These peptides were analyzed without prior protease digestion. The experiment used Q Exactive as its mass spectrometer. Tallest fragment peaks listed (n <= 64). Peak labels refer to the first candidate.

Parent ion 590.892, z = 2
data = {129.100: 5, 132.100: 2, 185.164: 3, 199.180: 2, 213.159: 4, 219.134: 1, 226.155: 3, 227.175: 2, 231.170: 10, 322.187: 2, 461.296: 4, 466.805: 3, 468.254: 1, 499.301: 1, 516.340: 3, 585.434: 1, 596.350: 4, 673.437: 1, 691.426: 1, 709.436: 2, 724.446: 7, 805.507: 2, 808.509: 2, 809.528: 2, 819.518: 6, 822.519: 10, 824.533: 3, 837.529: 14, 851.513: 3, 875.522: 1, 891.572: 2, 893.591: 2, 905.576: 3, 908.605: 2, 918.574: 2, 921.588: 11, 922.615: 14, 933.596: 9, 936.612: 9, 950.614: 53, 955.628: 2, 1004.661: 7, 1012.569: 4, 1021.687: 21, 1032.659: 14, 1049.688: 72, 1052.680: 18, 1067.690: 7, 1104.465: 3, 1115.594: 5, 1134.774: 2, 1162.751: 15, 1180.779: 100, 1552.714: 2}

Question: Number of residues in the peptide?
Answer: Peptide length = 10 residues.

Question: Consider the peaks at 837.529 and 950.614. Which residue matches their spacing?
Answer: The gap is 113.085, which matches leucine or isoleucine (L/I), residue mass 113.084.

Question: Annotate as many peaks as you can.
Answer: 132.100 [y1], 231.170 [y2], 585.434 [y5], 955.628 [y8], 1052.680 [y9], 226.155 [b2], 468.254 [b4], 596.350 [b5], 724.446 [b6], 837.529 [b7], 950.614 [b8], 1049.688 [b9], 213.159 [y2-H2O], 322.187 [b3-H2O], 819.518 [b7-H2O], 466.805 [b8-H2O++], 1032.659 [b9-NH3], 516.340 [b9-H2O++], 809.528 [a7], 922.615 [a8], 1021.687 [a9], 1180.779 [prec], 199.180 [internal-LI-CO], 227.175 [internal-LI], 499.301 [internal-NQKK], 709.436 [internal-PNQKKL]

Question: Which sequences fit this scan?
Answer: KPNQKKLIVL (99%)

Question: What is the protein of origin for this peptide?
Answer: Zinc finger CCHC domain-containing protein 7 (ZCCHC7, Q8N3Z6), residues 68 to 77.

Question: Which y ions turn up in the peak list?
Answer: y1, y2, y5, y8 and y9.